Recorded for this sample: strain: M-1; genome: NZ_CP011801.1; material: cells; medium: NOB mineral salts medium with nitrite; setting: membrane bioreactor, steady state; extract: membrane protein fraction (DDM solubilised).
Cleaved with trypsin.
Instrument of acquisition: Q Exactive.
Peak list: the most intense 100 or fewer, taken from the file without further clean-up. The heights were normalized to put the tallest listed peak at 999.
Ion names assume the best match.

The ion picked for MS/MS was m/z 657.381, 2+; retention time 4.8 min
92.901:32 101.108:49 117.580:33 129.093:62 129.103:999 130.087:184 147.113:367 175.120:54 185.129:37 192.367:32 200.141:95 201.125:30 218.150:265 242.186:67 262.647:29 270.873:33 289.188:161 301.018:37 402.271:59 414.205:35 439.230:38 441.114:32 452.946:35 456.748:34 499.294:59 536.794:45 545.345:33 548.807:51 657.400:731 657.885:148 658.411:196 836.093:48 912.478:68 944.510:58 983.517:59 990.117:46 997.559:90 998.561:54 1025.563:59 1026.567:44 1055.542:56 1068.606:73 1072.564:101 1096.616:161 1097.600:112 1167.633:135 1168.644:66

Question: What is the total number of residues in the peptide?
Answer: Length: 11 residues.

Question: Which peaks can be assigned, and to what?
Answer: 147.113 (y1 +K) | 218.150 (y2 +A) | 289.188 (y3 +A) | 402.271 (y4 +L) | 944.510 (y8) | 1072.564 (y9 +Q) | 536.794 (y9++) | 242.186 (b2 +LK) | 499.294 (b4 +QE) | 912.478 (b7 +REQ) | 456.748 (b7++) | 1025.563 (b8 +L) | 1096.616 (b9 +A) | 548.807 (b9++) | 1167.633 (b10 +A) | 129.103 (y1-H2O) | 130.087 (y1-NH3) | 200.141 (y2-H2O) | 201.125 (y2-NH3) | 1055.542 (y9-NH3) | 185.129 (internal LA) | 101.108 (imm(K)) | 1026.567 (b8 iso1) | 1168.644 (b10 iso1)

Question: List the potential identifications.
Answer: LKQEREQLAAK (99%)

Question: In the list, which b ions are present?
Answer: b2, b4, b7, b8, b9 and b10.

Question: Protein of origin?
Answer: OmpA-like domain-containing protein (NITMOv2_2507, A0A0K2GD97), residues 294 to 304.

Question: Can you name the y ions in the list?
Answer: y1, y2, y3, y4, y8 and y9.

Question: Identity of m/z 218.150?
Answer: m/z 218.150 is labelled y2, which refers to the last 2 residues (AK), charge 1+.